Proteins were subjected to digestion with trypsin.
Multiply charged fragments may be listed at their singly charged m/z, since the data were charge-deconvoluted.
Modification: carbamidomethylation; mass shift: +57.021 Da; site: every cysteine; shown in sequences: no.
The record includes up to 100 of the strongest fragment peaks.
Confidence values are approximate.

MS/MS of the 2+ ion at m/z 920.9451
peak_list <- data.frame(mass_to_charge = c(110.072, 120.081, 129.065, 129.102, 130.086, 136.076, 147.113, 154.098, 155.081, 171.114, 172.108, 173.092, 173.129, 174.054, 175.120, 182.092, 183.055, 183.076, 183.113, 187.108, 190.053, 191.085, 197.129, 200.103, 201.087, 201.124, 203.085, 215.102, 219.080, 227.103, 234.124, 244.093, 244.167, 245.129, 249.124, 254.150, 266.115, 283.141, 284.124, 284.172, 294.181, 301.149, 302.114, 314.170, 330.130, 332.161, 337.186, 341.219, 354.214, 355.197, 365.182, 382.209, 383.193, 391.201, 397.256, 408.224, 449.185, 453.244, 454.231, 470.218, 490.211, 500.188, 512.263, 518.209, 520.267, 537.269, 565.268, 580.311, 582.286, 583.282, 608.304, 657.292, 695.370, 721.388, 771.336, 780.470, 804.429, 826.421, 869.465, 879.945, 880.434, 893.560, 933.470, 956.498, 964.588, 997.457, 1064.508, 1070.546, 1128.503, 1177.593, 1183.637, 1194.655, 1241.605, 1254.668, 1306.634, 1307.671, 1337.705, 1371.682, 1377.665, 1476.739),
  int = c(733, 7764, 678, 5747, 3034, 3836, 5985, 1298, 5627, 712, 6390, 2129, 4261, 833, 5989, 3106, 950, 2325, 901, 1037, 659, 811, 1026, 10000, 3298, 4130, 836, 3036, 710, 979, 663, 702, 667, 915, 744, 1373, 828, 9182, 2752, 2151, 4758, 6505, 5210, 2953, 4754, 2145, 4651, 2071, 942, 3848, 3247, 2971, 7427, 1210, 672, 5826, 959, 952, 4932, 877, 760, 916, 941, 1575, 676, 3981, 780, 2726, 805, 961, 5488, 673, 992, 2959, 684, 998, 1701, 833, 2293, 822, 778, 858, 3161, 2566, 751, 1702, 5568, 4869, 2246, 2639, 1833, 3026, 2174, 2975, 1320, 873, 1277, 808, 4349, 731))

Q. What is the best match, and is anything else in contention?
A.
1. QATVAELMEM[Oxidation]LAENFK, probability 0.95

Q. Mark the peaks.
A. y1 at 147.113 | y2 at 294.181 | y3 at 408.224 | y4 at 537.269 | y5 at 608.304 | y6 at 721.388 | y8 at 997.457 | y9 at 1128.503 | b2 at 200.103 | b3 at 301.149 | y1-H2O at 129.102 | y1-NH3 at 130.086 | y3-NH3 at 391.201 | y7-CH4SO at 804.429 | y8-CH4SO at 933.470 | y9-CH4SO at 1064.508 | y10-CH4SO at 1177.593 | y11-CH4SO at 1306.634 | y12-CH4SO at 1377.665 | y13-CH4SO at 1476.739 | b2-H2O at 182.092 | b2-NH3 at 183.076 | b3-H2O at 283.141 | b3-NH3 at 284.124 | b4-H2O at 382.209 | b4-NH3 at 383.193 | b5-H2O at 453.244 | b5-NH3 at 454.231 | b6-H2O at 582.286 | b7-H2O at 695.370 | b8-H2O at 826.421 | a2 at 172.108 | internal-AT-H2O at 155.081 | internal-VA at 171.114 | internal-AT at 173.092 | internal-TV-CO at 173.129 | internal-TV-H2O at 183.113 | internal-AE at 201.087 | internal-TV at 201.124 | internal-EN at 244.093 | internal-AEL at 314.170 | internal-M[Oxidation]LA at 332.161 | Imm-F at 120.081